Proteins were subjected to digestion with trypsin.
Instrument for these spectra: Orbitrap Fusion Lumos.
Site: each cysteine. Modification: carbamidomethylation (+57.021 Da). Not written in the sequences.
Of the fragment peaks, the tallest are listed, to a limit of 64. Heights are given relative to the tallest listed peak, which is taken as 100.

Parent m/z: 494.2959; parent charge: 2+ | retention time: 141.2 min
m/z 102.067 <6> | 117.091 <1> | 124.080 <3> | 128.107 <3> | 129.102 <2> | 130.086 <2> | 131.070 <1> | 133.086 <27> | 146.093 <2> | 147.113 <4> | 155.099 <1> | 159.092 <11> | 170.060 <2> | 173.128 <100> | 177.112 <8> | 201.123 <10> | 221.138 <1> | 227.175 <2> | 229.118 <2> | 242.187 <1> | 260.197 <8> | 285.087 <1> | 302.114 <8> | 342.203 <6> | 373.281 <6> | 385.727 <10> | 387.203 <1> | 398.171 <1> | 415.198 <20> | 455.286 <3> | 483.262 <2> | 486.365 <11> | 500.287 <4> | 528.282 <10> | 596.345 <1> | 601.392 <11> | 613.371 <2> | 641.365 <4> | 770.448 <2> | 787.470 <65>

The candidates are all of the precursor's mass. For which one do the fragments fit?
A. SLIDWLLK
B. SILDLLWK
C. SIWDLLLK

Select C (SIWDLLLK). The b and y ions that match come to 5 for A, 3 for B and 8 for C.

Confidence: 0.98
Fragment annotation: y1-H2O+ at 129.102, y1-NH3+ at 130.086, y1+ at 147.113, imm W at 159.092, a2+ at 173.128, b2+ at 201.123, int(LL) at 227.175, int(DL) at 229.118, y2-H2O+ at 242.187, y2+ at 260.197, int(WD) at 302.114, int(DLL) at 342.203, y3+ at 373.281, y6-NH3++ at 385.727, b3+ at 387.203, int(IWD) at 415.198, int(DLLL) at 455.286, y4+ at 486.365, int(IWDL) at 528.282, y5+ at 601.392, y6-NH3+ at 770.448, y6+ at 787.470